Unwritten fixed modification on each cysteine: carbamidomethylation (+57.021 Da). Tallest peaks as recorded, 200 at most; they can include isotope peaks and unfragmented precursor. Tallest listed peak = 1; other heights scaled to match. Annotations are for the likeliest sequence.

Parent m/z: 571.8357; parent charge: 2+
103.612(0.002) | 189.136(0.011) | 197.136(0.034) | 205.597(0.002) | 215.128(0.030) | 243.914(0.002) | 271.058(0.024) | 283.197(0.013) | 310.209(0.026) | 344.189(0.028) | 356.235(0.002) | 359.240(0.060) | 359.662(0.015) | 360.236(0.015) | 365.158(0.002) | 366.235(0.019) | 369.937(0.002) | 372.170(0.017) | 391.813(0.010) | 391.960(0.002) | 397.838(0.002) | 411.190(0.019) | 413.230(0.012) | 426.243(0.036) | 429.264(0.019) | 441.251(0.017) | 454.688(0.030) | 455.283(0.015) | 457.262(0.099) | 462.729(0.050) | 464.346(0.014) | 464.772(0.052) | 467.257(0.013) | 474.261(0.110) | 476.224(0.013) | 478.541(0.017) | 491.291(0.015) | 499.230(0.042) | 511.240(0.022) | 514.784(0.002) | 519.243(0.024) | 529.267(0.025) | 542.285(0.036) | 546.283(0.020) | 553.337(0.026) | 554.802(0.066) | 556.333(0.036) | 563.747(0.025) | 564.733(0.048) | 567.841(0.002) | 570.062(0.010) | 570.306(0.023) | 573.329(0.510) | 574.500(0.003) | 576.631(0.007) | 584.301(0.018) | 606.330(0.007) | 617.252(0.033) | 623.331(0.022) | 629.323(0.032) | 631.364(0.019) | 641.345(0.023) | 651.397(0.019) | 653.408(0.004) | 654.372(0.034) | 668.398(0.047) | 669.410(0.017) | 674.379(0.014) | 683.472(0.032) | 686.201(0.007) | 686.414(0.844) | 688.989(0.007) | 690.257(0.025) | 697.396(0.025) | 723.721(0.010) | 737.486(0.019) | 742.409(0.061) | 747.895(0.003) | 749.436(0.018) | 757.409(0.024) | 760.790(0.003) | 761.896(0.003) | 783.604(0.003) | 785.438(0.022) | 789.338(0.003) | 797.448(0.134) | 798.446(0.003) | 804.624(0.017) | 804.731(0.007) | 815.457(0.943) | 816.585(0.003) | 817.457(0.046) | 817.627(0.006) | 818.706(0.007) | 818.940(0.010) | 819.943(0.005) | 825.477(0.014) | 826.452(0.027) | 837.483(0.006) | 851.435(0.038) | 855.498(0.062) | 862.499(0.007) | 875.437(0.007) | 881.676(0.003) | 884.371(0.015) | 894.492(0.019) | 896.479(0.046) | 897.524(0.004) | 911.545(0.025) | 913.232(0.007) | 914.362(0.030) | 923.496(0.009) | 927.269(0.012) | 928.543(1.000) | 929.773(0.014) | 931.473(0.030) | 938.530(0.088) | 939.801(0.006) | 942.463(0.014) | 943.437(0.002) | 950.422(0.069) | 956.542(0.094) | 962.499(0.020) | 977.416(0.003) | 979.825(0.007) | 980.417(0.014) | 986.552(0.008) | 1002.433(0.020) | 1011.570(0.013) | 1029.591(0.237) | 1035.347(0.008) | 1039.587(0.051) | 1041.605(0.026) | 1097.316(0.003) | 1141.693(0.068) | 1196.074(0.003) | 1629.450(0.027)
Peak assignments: 310.209: b3-H2O, 359.240: y3, 429.264: a4, 455.283: internal LEIV, 457.262: b4, 464.772: y8++, 474.261: y4, 651.397: b6-H2O, 668.398: y6-H2O, 669.410: b6, 686.414: y6, 797.448: y7-H2O, 798.446: y7-H2O isotope, 815.457: y7, 897.524: b8, 928.543: y8, 1011.570: y9-H2O, 1029.591: y9
Leading candidate: LTLEIVDIAR
P(correct): 0.99
Calculated monoisotopic mass: 1141.6707 Da
Mass error: -12.1 ppm
Explained intensity: 56%
Bond coverage: 7 of 9
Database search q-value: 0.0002
Organism: Periconia digitata
Order taken from the database: I5-V6, A9-R10

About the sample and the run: This sample is of Periconia digitata origin. The sample: strain: Y3 (CNCM I-4278); material: mycelium. The proteins underwent trypsin digestion. The instrument used was timsTOF Pro.